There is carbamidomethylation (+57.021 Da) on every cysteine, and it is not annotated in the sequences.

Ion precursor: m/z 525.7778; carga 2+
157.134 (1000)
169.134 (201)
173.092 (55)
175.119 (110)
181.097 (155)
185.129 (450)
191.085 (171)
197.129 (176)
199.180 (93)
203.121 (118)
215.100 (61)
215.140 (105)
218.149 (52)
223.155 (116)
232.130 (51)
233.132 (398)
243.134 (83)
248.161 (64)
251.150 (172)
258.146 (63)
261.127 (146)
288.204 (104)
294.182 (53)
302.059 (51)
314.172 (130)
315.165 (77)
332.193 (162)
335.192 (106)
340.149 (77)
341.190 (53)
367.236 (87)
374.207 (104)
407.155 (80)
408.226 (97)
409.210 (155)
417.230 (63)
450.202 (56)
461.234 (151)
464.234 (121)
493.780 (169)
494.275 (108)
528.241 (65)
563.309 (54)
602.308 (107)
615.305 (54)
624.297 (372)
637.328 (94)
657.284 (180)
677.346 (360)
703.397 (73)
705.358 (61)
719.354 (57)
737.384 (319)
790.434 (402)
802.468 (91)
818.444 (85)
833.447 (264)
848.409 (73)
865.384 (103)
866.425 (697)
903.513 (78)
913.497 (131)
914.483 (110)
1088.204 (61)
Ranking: {"AIELYENAK": "high"}
Formula: C47H75N11O16
Theoretical neutral mass: 1049.5393 Da
Share of listed intensity explained: 37%
Bonds covered: 6 of 8
Source protein: Glycogen synthase (glgA, O66935)
Position in protein: 421-429
Order not fixed by the main ion series: A1-I2, A8-K9
Peak identities: 218.149 is y2, 332.193 is y3, 461.234 is y4, 624.297 is y5, 737.384 is y6, 866.425 is y7, 185.129 is b2, 314.172 is b3, 719.354 is b6, 315.165 is y3-NH3, 848.409 is y7-H2O, 157.134 is a2, 407.155 is internal YEN
Probable co-eluting peptide: M(+15.99)LINVESTK [z=2] - 248.161 is y2, 261.127 is b2, 335.192 is y3, 374.207 is b3, 464.234 is y4, 677.346 is y6, 790.434 is y7, 903.513 is y8

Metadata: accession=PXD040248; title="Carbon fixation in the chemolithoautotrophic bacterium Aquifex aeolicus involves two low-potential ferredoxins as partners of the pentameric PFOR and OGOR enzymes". Material from Aquifex aeolicus was analysed. Recorded for this sample: strain: VF5; material: cells; medium: SME mineral medium with thiosulfate under H2/CO2; time: late exponential phase; extract: total protein extract (5% SDS), S-Trap digestion. The digest was prepared with trypsin. Which instrument and fragmentation? Q Exactive and HCD.